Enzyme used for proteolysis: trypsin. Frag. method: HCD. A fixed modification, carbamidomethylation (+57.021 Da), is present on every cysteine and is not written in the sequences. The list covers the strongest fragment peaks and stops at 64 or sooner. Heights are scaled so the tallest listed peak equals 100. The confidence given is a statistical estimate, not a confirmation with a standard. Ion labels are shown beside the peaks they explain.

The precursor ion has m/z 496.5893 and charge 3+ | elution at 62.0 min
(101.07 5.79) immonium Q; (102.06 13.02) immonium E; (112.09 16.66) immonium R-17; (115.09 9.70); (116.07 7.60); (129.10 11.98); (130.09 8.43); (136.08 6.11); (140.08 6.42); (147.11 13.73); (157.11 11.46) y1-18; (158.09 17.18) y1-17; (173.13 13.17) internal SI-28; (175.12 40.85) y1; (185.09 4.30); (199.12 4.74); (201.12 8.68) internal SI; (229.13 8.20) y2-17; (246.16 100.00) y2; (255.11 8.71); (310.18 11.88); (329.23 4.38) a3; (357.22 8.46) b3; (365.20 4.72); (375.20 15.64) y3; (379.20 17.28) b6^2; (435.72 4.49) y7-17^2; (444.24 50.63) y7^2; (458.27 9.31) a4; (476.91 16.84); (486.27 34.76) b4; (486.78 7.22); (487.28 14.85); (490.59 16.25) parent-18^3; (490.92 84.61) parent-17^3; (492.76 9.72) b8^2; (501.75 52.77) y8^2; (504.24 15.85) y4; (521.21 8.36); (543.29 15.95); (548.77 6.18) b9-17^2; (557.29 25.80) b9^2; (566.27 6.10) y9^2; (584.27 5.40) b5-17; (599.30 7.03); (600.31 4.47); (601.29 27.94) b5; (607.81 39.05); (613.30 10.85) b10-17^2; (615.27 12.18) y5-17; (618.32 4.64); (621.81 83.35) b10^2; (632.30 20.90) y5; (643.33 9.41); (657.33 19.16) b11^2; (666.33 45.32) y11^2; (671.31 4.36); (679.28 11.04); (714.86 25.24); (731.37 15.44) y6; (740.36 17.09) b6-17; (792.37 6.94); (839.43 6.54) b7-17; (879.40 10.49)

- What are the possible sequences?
  RSIEDRVQEEAR, probability 99%

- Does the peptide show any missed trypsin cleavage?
  The chain stayed uncut after R1 and R6, which makes 2.